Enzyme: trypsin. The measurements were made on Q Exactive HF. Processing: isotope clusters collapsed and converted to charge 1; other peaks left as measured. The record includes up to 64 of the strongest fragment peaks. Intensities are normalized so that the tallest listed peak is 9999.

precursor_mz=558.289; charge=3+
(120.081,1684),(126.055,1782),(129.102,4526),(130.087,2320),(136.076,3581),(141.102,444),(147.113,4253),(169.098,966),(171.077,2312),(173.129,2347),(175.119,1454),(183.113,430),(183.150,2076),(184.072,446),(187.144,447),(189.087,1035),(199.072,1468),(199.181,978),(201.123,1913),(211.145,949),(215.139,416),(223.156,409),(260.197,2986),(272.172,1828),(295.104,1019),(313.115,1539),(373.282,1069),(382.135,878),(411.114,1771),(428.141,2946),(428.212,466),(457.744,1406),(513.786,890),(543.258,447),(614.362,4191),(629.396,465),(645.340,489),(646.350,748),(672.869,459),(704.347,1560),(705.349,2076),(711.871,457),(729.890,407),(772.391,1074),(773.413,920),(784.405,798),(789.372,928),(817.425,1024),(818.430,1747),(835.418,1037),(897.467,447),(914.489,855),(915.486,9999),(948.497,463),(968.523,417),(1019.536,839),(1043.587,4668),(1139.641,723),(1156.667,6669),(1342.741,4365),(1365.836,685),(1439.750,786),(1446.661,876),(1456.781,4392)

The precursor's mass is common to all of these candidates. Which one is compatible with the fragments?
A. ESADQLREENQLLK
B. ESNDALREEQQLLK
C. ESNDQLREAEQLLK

Candidate B: ESNDALREEQQLLK. Matched b and y ions: 5 for A, 10 for B and 7 for C.

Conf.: confident
Ion assignments:
129.102,y1-H2O+
130.087,y1-NH3+
147.113,y1+
187.144,y3++
189.087,a2+
199.072,b2-H2O+
260.197,y2+
313.115,b3-H2O+
373.282,y3+
428.141,b4-H2O+
513.786,y8-NH3++
614.362,y10++
629.396,y5+
1043.587,y8+
1139.641,y9-NH3+
1156.667,y9+
1342.741,y11+
1439.750,y12-NH3+
1456.781,y12+